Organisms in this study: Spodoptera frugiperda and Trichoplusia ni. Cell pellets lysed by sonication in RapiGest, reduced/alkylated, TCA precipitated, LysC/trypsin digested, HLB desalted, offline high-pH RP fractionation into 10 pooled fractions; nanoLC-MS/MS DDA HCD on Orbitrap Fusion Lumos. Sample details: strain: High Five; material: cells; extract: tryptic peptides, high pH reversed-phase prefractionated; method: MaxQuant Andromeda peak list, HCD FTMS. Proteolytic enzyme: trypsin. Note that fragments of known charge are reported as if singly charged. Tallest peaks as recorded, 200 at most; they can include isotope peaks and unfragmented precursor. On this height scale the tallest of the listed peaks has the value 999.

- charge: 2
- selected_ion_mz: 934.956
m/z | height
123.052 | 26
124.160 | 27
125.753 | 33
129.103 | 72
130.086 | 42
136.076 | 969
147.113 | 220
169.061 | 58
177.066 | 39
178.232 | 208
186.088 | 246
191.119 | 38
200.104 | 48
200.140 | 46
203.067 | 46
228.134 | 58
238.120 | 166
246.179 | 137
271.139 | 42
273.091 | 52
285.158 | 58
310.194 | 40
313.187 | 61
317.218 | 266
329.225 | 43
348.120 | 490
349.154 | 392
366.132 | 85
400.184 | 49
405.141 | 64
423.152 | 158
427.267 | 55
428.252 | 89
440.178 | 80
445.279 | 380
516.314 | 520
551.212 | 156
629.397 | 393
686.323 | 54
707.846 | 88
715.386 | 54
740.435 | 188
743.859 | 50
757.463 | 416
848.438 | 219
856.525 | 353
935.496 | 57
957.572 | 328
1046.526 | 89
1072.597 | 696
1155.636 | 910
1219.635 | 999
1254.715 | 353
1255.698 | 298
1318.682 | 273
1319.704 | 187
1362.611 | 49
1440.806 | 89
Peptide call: DSYGQVM[Oxidation]DTVQLAQAVK
Chance of being right: 0.99
Modified residues: oxidation on M7
Elemental formula: C79H129N21O29S
Theoretical neutral mass: 1867.8986 Da
Share of listed intensity explained: 73%
Cleavages seen: 15 of 16
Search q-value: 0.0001
Neutral mass: 1867.897 Da
Assigned peaks: 129.103 -> y1-H2O+; 130.086 -> y1-NH3+; 136.076 -> immonium Y; 147.113 -> y1+; 186.088 -> int(GQ); 200.104 -> int(AQ); 200.140 -> int(QV-CO); 203.067 -> b2+; 228.134 -> int(QV); 246.179 -> y2+; 271.139 -> int(AQA); 285.158 -> int(GQV); 313.187 -> int(QLA); 317.218 -> y3+; 348.120 -> b3-H2O+; 366.132 -> b3+; 405.141 -> b4-H2O+; 423.152 -> b4+; 427.267 -> y4-H2O+; 428.252 -> y4-NH3+; 445.279 -> y4+; 516.314 -> y5+; 551.212 -> b5+; 629.397 -> y6+; 740.435 -> y7-NH3+; 757.463 -> y7+; 856.525 -> y8+; 957.572 -> y9+; 1072.597 -> y10+; 1155.636 -> y11-CH4SO+; 1219.635 -> y11+